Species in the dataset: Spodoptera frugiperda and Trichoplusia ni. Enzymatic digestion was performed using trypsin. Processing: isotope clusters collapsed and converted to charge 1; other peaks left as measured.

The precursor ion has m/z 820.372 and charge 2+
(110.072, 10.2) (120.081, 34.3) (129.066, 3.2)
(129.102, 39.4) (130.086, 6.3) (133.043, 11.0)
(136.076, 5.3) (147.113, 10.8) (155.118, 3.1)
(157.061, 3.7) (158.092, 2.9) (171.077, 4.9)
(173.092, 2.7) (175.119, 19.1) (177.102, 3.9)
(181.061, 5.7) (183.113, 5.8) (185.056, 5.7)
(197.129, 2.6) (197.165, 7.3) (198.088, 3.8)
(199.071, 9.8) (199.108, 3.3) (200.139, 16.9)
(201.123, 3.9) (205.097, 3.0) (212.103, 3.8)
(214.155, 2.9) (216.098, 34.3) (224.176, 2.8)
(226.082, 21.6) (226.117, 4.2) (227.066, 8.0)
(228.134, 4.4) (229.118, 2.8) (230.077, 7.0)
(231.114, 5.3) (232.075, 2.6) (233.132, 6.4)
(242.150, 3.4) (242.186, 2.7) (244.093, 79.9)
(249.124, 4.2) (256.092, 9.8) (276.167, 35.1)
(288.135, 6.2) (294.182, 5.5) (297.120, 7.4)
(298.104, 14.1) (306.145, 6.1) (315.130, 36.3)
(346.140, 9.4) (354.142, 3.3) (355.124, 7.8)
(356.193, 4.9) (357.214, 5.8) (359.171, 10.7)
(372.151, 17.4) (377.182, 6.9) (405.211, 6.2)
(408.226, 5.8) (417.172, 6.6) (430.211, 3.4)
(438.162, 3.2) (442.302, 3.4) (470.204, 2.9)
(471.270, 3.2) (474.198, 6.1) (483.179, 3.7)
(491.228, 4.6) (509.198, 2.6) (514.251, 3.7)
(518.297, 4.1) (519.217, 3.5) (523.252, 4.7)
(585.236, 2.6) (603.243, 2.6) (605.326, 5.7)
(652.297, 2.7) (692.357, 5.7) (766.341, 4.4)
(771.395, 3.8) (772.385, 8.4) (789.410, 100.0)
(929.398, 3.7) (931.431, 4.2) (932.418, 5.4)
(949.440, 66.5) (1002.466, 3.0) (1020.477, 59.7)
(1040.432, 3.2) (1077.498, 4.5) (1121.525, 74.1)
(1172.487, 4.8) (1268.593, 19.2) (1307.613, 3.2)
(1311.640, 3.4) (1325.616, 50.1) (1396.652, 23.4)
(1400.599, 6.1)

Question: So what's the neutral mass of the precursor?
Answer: 1638.729 Da, the result of (m/z minus 1.00728) times 2.

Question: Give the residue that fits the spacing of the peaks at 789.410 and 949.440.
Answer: Measured gap 160.030 versus residue mass 160.031: a match to cysteine (C) with carbamidomethylation.

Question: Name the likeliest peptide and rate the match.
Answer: {"NEAGFTAC[+57.0215]PSSLETR": "99%"}

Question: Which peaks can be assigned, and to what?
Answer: y1 = 175.119 | y2 = 276.167 | y3 = 405.211 | y4 = 518.297 | y5 = 605.326 | y6 = 692.357 | y7 = 789.410 | y8 = 949.440 | y9 = 1020.477 | y10 = 1121.525 | y11 = 1268.593 | y12 = 1325.616 | y13 = 1396.652 | b2 = 244.093 | b3 = 315.130 | b4 = 372.151 | b5 = 519.217 | y1-NH3 = 158.092 | y7-H2O = 771.395 | y7-NH3 = 772.385 | y8-H2O = 931.431 | y8-NH3 = 932.418 | y9-H2O = 1002.466 | y12-H2O = 1307.613 | b2-H2O = 226.082 | b2-NH3 = 227.066 | b3-H2O = 297.120 | b3-NH3 = 298.104 | b4-H2O = 354.142 | b4-NH3 = 355.124 | b6-NH3 = 603.243 | a2 = 216.098 | a5 = 491.228 | int(AG) = 129.066 | int(TA) = 173.092 | int(GF-CO) = 177.102 | int(SL-H2O) = 183.113 | int(SL) = 201.123 | int(GF) = 205.097 | int(FT-H2O) = 231.114 | int(AC[+57.0215]) = 232.075 | int(FT) = 249.124 | int(GFT-H2O) = 288.135 | int(GFT) = 306.145 | int(AGFT) = 377.182 | int(PSSLE) = 514.251 | immonium F = 120.081 | immonium C(cam) = 133.043

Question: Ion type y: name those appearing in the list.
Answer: y1, y2, y3, y4, y5, y6, y7, y8, y9, y10, y11, y12 and y13.

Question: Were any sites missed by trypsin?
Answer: The peptide contains none.